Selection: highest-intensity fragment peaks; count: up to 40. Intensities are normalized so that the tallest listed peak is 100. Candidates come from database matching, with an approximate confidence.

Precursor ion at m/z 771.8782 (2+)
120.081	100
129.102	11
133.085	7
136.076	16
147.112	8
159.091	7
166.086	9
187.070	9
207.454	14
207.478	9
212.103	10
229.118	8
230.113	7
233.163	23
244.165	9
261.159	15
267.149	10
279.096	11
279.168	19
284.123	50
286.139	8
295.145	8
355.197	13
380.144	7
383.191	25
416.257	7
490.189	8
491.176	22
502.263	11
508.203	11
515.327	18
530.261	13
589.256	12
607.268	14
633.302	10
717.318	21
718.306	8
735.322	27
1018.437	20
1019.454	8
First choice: QTYDVQPGEVFLF 99%
Theoretical neutral mass: 1541.7402 Da | Precursor mass error: +1.1 ppm | Share of listed intensity explained: 72% | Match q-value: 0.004 | Observed mass: 1541.742 Da | Termini: one end was not made by the enzyme | Order not fixed by the main ion series: Q1-T2, Y3-D4, P7-E9, V10-F11
Fragment assignments: {"166.09": "y1", "279.17": "y2", "230.11": "b2", "508.20": "b4", "607.27": "b5", "735.32": "b6", "1018.44": "b9", "261.16": "y2-H2O", "212.10": "b2-H2O", "490.19": "b4-H2O", "491.18": "b4-NH3", "589.26": "b5-H2O", "717.32": "b6-H2O", "718.31": "b6-NH3", "187.07": "int. GE", "229.12": "int. EV", "279.10": "int. YD", "284.12": "int. PGE", "286.14": "int. GEV", "380.14": "int. TYD", "383.19": "int. PGEV", "530.26": "int. PGEVF", "120.08": "immonium F", "136.08": "immonium Y"}

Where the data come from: The proteins had been digested by trypsin. Instrument and fragmentation method: Q Exactive, HCD.